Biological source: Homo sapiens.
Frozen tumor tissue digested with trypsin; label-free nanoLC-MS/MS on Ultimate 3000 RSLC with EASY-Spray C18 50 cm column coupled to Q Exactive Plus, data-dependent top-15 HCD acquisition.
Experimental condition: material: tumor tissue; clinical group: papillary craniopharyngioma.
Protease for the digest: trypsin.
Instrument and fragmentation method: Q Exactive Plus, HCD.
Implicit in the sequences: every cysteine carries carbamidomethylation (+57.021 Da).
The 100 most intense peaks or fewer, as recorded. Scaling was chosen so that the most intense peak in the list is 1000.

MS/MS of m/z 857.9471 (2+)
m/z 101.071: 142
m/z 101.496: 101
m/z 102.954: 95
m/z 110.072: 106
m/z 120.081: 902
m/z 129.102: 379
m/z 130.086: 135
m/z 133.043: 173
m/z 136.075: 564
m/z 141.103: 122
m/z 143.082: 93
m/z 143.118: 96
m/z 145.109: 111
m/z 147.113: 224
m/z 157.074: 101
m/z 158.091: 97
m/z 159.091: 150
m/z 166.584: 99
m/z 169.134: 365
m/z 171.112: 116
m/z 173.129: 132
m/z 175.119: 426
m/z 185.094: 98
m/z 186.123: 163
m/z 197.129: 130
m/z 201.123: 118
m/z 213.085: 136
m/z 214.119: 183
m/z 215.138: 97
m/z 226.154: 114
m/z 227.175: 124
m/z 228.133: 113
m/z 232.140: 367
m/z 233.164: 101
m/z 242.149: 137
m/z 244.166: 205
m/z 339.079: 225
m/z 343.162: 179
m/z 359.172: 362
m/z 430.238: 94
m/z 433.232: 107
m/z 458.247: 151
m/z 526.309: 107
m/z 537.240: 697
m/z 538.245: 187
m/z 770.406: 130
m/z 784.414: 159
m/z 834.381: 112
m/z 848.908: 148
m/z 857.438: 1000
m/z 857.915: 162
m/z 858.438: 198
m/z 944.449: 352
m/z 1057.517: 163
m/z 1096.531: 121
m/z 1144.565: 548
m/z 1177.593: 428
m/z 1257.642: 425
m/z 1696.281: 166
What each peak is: y1 (147.11) | y2 (244.17) | y8 (784.41) | y9 (944.45) | y10 (1057.52) | y11 (1144.57) | y12 (1257.64) | b3 (359.17) | b4 (458.25) | y1-H2O (129.10) | y1-NH3 (130.09) | y2-H2O (226.15) | immonium C(cam) (133.04)
Hits:
1. LMNVLSLCGPESGLPK (confidence 0.99)
Mods: only the fixed ones
Molecular formula: C74H127N19O23S2
Precursor error: +0.2 ppm
Explained intensity: 26%
Bond coverage: 8 of 15
Observed mass: 1713.880 Da
Order not fixed by the main ion series: L1-N3, G9-L14